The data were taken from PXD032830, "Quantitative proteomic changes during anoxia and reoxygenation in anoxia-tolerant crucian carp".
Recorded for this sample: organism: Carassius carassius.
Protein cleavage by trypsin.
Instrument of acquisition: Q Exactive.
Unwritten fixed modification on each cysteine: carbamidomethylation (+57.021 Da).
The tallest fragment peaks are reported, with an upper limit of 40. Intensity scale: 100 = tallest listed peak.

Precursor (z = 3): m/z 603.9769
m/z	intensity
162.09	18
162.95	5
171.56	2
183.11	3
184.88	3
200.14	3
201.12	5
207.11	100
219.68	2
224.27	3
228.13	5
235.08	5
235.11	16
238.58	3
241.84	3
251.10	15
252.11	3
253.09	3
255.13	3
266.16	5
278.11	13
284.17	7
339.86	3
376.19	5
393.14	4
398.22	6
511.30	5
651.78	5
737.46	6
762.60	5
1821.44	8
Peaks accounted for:
200.14  NL-CO internal
207.11  a(2)
228.13  NL internal
235.11  b(2)
252.11  NH internal
266.16  y(2)-H2O
278.11  YN internal
284.17  y(2)
376.19  LFD internal
393.14  DYN internal
398.22  y(3)
511.30  y(4)
737.46  y(6)
Peptide: SFADYNLFDLLLNHK, probability 90%
Modified residues: none
Chemical formula: C85H124N20O24
Monoisotopic mass: 1808.9097 Da
Mass error: -0.5 ppm
Share of listed intensity explained: 65%
Bonds covered: 5 of 14
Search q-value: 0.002
Termini: one end was not made by the enzyme
Residues whose order the peaks leave open: S1-F2, A3-D9, H14-K15